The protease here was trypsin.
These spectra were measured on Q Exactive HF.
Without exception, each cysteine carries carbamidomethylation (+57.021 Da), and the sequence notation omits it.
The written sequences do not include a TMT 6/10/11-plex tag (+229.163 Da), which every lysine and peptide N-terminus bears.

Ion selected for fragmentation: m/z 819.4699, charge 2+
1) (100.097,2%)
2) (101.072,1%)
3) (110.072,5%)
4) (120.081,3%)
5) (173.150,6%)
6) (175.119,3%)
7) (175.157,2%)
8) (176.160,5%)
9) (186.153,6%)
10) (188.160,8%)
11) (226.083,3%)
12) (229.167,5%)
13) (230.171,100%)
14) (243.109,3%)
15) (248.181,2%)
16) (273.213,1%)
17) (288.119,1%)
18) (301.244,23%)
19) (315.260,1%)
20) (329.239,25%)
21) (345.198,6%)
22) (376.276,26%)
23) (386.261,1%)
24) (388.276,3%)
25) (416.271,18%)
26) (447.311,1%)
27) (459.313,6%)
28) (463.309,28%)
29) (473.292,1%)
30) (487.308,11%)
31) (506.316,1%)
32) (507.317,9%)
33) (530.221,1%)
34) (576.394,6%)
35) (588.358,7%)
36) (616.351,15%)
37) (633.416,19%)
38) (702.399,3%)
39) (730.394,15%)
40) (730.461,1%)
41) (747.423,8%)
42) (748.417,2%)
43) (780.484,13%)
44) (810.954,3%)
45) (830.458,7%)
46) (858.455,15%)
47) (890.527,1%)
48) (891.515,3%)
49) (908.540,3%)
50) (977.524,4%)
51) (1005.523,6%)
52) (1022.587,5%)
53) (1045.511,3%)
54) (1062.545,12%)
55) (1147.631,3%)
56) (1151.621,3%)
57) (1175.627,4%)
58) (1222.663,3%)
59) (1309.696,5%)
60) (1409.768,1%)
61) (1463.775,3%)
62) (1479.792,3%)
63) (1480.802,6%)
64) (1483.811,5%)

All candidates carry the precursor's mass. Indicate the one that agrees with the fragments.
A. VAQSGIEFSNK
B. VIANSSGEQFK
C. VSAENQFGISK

Answer: C, VSAENQFGISK. Count the b and y ions that match: 3 for A, 3 for B and 19 for C.

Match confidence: almost certain
Fragment assignments: y1 at 376.276 | y2 at 463.309 | y3 at 576.394 | y4 at 633.416 | y5 at 780.484 | y6 at 908.540 | y7 at 1022.587 | y8 at 1151.621 | y9 at 1222.663 | y10 at 1309.696 | b1 at 329.239 | b2 at 416.271 | b3 at 487.308 | b4 at 616.351 | b5 at 730.394 | b6 at 858.455 | b7 at 1005.523 | b8 at 1062.545 | b9 at 1175.627 | y6-18 at 890.527 | y6-17 at 891.515 | b8-17 at 1045.511 | a1 at 301.244 | a2 at 388.276 | a3 at 459.313 | a4 at 588.358 | a5 at 702.399 | a6 at 830.458 | a7 at 977.524 | a9 at 1147.631 | prec-17^2 at 810.954 | int(NQ) at 243.109 | int(SAE) at 288.119 | immonium Q at 101.072 | immonium F at 120.081 | intact tag at 230.171